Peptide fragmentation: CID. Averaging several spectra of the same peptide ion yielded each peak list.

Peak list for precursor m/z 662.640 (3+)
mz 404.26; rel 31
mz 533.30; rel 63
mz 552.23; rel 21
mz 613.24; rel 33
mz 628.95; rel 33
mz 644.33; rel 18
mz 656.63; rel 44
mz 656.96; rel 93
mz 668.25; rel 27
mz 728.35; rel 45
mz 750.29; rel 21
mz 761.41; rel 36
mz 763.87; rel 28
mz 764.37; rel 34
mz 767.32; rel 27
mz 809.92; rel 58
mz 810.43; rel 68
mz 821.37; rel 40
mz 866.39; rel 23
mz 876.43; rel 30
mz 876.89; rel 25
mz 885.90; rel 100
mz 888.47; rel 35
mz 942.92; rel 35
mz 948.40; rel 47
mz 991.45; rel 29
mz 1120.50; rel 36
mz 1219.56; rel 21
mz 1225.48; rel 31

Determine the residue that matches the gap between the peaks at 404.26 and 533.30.
The spacing of 129.04 matches glutamate (E), whose residue mass is 129.04.

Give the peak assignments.
y3 +TKR at 404.26 | y4 +E at 533.30 | y6 +VE at 761.41 | y7 +D at 876.43 | y8 +D at 991.45 | y9 +E at 1120.50 | y10 +V at 1219.56 | y12++ +HV at 728.35 | y13++ +A at 763.87 | y14++ +D at 821.37 | y15++ +E at 885.90 | y16++ +N at 942.92 | y16+++ at 628.95 | b6 at 668.25 | b7 +V at 767.32 | b8 +V at 866.39 | b11 +EDD at 1225.48 | b11++ at 613.24 | y5-H2O at 644.33 | y9-NH3++ at 552.23 | y15-H2O++ at 876.89 | b7-NH3 at 750.29 | parent-H2O+++ at 656.63 | parent-NH3+++ at 656.96 | y13++ 13C at 764.37

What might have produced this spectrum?
TNEDAHVVEDDVEETKR (prob. 0.99)